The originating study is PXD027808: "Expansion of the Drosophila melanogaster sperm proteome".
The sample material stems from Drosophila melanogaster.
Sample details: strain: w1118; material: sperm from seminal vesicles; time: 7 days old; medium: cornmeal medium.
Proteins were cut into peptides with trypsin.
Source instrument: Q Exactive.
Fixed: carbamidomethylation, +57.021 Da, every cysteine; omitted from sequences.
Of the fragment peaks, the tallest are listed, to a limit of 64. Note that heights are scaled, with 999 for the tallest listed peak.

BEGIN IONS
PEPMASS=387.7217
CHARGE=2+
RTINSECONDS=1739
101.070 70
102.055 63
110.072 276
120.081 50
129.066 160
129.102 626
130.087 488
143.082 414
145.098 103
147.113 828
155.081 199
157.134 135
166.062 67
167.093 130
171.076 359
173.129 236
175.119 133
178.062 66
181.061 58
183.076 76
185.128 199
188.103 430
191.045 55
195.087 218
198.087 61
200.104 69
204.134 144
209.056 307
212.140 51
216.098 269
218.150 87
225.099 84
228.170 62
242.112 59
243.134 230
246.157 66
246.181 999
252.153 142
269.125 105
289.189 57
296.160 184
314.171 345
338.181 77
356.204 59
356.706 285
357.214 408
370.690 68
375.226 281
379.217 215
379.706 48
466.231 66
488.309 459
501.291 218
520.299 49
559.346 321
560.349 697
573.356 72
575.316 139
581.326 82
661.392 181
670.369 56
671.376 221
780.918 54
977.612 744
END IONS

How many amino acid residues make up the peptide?
Residues: 7.

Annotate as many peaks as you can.
102.06 immonium E; 129.10 y1-H2O; 130.09 y1-NH3; 147.11 y1; 188.10 a2; 198.09 b2-H2O; 216.10 b2; 228.17 y2-H2O; 246.18 y2; 269.13 b3-H2O; 296.16 internal AIE-H2O; 314.17 internal AIE; 357.21 y3-H2O; 375.23 y3; 488.31 y4; 559.35 y5

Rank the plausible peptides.
1. NTAIEVK | 98%

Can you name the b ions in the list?
b2.

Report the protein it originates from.
Male fertility factor kl3 (kl-3, A8Y5B7), residues 3753 to 3759.

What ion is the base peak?
m/z 246.181 is due to y2, that is, the last 2 residues (VK), charge 1+.

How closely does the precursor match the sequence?
That is an error of +0.7 ppm, since the calculated m/z is 387.7214.